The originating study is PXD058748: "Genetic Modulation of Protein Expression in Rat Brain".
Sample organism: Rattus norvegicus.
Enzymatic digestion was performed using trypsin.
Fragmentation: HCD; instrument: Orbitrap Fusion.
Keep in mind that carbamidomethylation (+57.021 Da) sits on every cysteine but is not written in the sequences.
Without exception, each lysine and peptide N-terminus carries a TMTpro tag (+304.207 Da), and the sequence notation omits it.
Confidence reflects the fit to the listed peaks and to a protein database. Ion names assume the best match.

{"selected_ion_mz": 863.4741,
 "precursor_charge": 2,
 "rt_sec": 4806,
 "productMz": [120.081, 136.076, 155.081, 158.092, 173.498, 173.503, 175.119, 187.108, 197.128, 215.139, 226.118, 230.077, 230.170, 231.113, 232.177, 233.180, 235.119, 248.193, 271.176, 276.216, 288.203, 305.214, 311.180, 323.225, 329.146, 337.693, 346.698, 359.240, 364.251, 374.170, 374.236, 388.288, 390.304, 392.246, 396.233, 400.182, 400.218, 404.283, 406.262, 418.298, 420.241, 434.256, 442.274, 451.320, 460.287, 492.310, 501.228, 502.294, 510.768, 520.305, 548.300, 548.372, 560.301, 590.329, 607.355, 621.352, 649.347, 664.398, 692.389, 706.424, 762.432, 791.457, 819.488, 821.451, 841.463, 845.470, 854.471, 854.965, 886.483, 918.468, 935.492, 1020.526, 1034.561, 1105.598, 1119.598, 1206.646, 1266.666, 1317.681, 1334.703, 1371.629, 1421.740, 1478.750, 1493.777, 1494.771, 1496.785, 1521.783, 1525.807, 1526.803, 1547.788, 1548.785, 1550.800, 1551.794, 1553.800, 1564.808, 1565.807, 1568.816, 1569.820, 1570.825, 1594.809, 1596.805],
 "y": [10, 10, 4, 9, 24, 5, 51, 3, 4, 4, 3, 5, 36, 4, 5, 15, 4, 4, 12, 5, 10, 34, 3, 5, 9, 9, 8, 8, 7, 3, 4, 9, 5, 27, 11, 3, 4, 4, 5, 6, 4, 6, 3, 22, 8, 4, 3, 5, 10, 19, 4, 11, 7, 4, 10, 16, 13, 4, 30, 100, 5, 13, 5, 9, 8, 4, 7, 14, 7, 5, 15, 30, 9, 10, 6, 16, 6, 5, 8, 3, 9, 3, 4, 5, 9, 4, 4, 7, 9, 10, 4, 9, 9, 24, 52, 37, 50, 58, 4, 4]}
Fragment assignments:
| m/z | ion |
|---|---|
| 175.12 | y1 |
| 288.20 | y2 |
| 359.24 | y3 |
| 460.29 | y4 |
| 607.36 | y5 |
| 706.42 | y6 |
| 821.45 | y7 |
| 935.49 | y8 |
| 1034.56 | y9 |
| 1105.60 | y10 |
| 1206.65 | y11 |
| 1334.70 | y12 |
| 392.25 | b1 |
| 520.31 | b2 |
| 621.35 | b3 |
| 692.39 | b4 |
| 791.46 | b5 |
| 1020.53 | b7 |
| 1119.60 | b8 |
| 1266.67 | b9 |
| 158.09 | y1-NH3 |
| 271.18 | y2-NH3 |
| 442.27 | y4-H2O |
| 590.33 | y5-NH3 |
| 918.47 | y8-NH3 |
| 1317.68 | y12-NH3 |
| 502.29 | b2-H2O |
| 364.25 | a1 |
| 492.31 | a2 |
| 664.40 | a4 |
| 854.47 | p-H2O(2+) |
| 854.97 | p-NH3(2+) |
| 230.08 | internal ND |
| 329.15 | internal VND |
| 400.18 | internal AVND |
| 400.22 | internal QTAV |
| 120.08 | imm(F) |
| 305.21 | intact tag |
Top hit: SQTAVNDVFTALR
Assignment confidence: almost certain, 99%
Lower-ranked matches: nothing close
Mods: only the fixed ones; Chemical formula: C69[13C]7H125N19[15N]2O24; Intensity explained: 46%; Cleavages seen: 12 of 12; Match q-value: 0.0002; Protein: Sec1 family domain containing 2 (Scfd2, Q5U2R9); Protein's organism: Rattus norvegicus; Observed mass: 1724.934 Da; Order not shown by the fragments: none